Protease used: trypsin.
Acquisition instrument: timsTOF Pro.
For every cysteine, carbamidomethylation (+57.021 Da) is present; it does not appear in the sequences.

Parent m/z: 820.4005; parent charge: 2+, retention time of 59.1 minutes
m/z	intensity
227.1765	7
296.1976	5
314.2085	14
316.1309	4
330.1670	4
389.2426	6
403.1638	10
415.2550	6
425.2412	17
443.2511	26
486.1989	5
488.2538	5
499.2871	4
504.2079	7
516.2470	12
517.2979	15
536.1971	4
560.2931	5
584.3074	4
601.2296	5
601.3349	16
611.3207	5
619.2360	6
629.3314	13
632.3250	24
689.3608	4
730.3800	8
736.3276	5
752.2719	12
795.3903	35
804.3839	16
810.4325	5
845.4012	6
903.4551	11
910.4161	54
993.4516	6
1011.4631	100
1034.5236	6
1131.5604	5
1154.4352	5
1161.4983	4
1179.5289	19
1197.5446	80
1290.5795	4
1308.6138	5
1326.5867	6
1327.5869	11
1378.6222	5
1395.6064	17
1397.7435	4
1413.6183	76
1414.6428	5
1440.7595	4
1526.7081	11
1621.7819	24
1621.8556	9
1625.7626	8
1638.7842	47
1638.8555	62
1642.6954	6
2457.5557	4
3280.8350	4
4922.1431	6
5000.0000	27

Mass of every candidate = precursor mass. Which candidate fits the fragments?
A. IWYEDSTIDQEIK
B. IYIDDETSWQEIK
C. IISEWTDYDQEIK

Choice C (IISEWTDYDQEIK). Count of matched b and y ions: 4 for A, 3 for B and 16 for C.

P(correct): 0.99
Labelled peaks: [(1011.4631, "y8"), (1197.5446, "y9"), (1413.6183, "y11"), (910.4161, "y7"), (795.3903, "y6"), (443.2511, "b4"), (632.3250, "y5"), (1179.5289, "y9-H2O"), (425.2412, "b4-H2O"), (1395.6064, "y11-H2O"), (601.3349, "a5"), (517.2979, "y4"), (314.2085, "b3"), (629.3314, "b5"), (516.2470, "internal ISEW"), (1526.7081, "y12"), (403.1638, "internal SEW"), (730.3800, "b6"), (504.2079, "internal SEWT"), (227.1765, "b2"), (415.2550, "a4"), (389.2426, "y3"), (1326.5867, "y10"), (993.4516, "y8-H2O"), (845.4012, "b7"), (611.3207, "b5-H2O"), (296.1976, "b3-H2O"), (499.2871, "y4-H2O"), (330.1670, "internal ISE"), (536.1971, "internal YDQE"), (316.1309, "internal EW")]
Likely interfering peptide: LFSCDLVDQSGEIR, 2+, precursor 819.90. Ions: y6 689.3608, y7 804.3839, y8 903.4551, y10 1131.5604, y12 1378.6222